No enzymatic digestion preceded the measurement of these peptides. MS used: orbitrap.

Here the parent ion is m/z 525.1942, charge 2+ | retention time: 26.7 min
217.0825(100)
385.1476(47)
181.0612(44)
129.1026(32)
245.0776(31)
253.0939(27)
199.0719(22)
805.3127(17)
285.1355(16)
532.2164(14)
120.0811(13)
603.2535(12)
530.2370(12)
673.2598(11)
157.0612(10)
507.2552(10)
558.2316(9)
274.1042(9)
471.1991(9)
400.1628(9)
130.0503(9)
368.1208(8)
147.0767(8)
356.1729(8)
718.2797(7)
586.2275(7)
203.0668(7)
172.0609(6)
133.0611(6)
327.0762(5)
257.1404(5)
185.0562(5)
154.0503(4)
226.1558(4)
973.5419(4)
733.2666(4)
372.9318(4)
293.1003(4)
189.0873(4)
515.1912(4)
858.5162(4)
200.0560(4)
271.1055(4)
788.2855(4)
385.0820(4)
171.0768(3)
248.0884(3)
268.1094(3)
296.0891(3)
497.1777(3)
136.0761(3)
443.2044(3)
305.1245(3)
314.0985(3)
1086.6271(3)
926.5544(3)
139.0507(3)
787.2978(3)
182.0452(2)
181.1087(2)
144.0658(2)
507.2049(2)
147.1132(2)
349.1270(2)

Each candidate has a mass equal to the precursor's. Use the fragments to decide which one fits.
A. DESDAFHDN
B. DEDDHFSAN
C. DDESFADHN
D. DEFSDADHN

Option A. The matched b and y ions number 8 for A, 3 for B, 3 for C and 4 for D.

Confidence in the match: near certain, 99%
Fragment ions:
imm. F	120.0811
y1	133.0611
internal SD-H2O	185.0562
internal SD	203.0668
a2	217.0825
b2	245.0776
y2	248.0884
internal HD	253.0939
internal FH-CO	257.1404
internal SDA	274.1042
internal FH	285.1355
b3-H2O	314.0985
internal AFH	356.1729
y3-NH3	368.1208
y3	385.1476
internal FHD	400.1628
internal DAFH	471.1991
y4-NH3	515.1912
y4	532.2164
y5-NH3	586.2275
y5	603.2535
y6	718.2797
y7-H2O	787.2978
y7-NH3	788.2855
y7	805.3127